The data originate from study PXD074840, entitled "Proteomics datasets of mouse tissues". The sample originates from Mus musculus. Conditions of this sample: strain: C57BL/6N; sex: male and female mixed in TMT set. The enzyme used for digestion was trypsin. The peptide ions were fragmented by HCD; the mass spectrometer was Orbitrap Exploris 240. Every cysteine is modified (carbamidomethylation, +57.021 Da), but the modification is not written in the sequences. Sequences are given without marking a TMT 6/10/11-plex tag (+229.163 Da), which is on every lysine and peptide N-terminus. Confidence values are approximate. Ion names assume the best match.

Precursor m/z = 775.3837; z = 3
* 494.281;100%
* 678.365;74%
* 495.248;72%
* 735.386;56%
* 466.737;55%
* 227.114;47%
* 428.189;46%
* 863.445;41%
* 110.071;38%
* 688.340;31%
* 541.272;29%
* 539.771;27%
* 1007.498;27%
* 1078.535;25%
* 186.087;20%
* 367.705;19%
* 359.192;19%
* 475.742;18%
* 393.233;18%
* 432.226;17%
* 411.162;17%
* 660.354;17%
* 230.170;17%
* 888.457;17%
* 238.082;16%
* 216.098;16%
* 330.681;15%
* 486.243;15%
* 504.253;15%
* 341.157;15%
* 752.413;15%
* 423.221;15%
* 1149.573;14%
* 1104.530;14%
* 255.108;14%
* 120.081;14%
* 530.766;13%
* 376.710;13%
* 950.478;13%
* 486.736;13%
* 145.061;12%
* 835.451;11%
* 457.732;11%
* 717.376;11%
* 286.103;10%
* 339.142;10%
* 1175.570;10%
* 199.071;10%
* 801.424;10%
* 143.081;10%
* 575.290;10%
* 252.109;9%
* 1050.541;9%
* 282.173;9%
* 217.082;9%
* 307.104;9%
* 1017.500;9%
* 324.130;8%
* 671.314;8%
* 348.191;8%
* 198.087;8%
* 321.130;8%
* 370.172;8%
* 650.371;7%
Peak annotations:
227.11: y2+ +HA
341.16: y3+ +N
428.19: y4+ +S
541.27: y5+ +I
688.34: y6+ +F
801.42: y7+ +L
888.46: y8+ +S
1017.50: y9+ +E
1104.53: y10+ +S
1175.57: y11+ +A
393.23: b1+ +Y
494.28: b2+ +T
678.37: b4+ +PS
735.39: b5+ +G
863.45: b6+ +Q
950.48: b7+ +S
1007.50: b8+ +G
1078.54: b9+ +A
1149.57: b10+ +A
324.13: y3-NH3+
411.16: y4-NH3+
671.31: y6-NH3+
660.35: b4-H2O+
717.38: b5-H2O+
650.37: a4+
835.45: a6+
1050.54: a9+
143.08: int(AA)
145.06: int(SG)
186.09: int(GQ)
198.09: int(QS-H2O)
199.07: int(SE-H2O)
216.10: int(QS)
217.08: int(SE)
252.11: int(NH)
321.13: int(SNH-H2O)
339.14: int(SNH)
348.19: int(SLF)
370.17: int(PSGQ)
110.07: H immonium
120.08: F immonium
230.17: cleaved tag
Peptide: YTPSGQSGAAASESLFISNHA
Certainty: 0.99
Mods: only the fixed ones
Error: +0.4 ppm
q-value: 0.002
From protein: Fructose-bisphosphate aldolase A (Aldoa, P05064)
Residues: 343-363
Peptide ends: one end was not made by the enzyme